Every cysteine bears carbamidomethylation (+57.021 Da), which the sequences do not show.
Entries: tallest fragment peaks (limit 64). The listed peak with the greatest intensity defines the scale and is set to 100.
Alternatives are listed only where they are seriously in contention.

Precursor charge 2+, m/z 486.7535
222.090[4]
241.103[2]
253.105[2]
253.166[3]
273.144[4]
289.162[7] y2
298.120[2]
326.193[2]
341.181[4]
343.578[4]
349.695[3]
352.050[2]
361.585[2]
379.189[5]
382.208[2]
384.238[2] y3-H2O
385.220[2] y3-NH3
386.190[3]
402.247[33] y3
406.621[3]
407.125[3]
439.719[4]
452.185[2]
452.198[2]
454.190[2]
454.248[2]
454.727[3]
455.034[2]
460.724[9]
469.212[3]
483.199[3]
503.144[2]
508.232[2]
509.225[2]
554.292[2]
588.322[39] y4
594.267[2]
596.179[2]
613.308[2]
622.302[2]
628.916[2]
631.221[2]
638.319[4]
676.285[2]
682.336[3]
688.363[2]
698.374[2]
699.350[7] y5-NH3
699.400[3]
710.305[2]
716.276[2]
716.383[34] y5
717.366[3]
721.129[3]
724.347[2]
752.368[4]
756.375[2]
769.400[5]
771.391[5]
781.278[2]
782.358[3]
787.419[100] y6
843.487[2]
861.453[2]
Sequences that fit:
#1 GQAQWLNR (almost certain, 99%)
PTMs: none
Elemental formula: C42H65N15O12
Theoretical neutral mass: 971.4937 Da
Protein match: Peptidoglycan-associated lipoprotein (pal, A0A0H3CC28)
Protein positions: 100-107
Taxon: Caulobacter vibrioides
Precursor neutral mass: 971.492 Da
Order not fixed by the main ion series: G1-Q2, N7-R8

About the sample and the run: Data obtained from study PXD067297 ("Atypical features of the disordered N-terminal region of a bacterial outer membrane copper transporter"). Species sampled: Caulobacter vibrioides NA1000. Experimental condition: strain: NA1000; medium: PYE. Proteins were digested with trypsin. Instrument used: timsTOF Pro.